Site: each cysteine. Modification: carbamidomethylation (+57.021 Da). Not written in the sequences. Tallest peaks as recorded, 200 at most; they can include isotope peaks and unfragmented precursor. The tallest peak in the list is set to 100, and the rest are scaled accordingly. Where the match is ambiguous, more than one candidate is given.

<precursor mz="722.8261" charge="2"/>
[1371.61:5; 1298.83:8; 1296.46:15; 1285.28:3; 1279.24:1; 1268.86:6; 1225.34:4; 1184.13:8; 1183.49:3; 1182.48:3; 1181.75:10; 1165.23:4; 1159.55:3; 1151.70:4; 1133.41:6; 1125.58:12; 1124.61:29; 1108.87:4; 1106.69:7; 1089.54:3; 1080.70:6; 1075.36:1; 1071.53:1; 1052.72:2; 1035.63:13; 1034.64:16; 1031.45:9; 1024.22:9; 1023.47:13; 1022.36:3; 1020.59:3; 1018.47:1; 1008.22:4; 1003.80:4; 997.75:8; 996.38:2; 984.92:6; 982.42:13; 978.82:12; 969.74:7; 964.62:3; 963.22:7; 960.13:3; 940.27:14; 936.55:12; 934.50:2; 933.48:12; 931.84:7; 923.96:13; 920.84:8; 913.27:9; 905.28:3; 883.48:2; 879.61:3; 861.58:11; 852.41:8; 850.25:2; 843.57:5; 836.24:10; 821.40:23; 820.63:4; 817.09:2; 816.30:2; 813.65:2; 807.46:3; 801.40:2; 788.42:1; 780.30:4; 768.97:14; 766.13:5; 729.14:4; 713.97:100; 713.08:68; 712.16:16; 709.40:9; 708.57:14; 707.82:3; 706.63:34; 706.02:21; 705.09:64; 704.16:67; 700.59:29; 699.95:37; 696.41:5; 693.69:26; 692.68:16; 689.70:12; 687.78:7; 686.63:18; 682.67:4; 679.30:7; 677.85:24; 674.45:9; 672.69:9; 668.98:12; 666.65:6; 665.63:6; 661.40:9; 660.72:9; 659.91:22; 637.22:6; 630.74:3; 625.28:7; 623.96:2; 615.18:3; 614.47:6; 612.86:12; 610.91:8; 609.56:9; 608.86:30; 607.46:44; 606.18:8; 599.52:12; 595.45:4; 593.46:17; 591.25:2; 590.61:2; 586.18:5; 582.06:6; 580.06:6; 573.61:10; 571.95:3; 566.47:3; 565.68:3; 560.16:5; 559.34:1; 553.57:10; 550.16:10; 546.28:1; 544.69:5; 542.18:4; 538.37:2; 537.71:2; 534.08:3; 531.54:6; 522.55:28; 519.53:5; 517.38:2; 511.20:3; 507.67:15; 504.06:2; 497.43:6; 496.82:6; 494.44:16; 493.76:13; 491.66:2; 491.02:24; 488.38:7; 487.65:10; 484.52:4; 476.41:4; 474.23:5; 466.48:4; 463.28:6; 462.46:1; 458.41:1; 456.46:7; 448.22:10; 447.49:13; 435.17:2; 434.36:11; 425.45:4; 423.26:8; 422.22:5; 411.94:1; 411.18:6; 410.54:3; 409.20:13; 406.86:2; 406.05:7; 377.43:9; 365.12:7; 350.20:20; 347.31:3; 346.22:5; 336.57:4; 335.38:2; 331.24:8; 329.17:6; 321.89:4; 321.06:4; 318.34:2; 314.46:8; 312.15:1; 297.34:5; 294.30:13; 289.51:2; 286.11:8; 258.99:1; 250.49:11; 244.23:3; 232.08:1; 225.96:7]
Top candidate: CCTSDITLAEFK
Estimated probability: 99%
Molecular formula: C60H97N15O22S2
Calculated mass: 1443.6374 Da
Precursor error: +0.2 ppm
Measured neutral mass: 1443.638 Da
Annotation:
y2+	294.30
b2+	321.06
b3+	422.22
y3+	423.26
y4+	494.44
b5-H2O+	606.18
y5+	607.46
y6+	708.57
parent-H2O++	713.97
y7+	821.40
b8-H2O+	933.48
b8-H2O+ isotope	934.50
y8+	936.55
b9+	1022.36
y9+	1023.47
y10-H2O+	1106.69
y10+	1124.61
y10+ isotope	1125.58

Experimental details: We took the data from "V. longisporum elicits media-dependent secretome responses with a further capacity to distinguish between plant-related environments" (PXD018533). The material is from Verticillium longisporum. Recorded for this sample: strain: Vl43; material: culture supernatant (exoproteome); medium: simulated xylem medium; time: 4 days in test medium after 4 days pre-culture. The proteins were cleaved with trypsin. The measurements used LTQ Orbitrap Velos as the mass spectrometer and CID for fragmentation. Fragment m/z values are accurate only to about 0.5.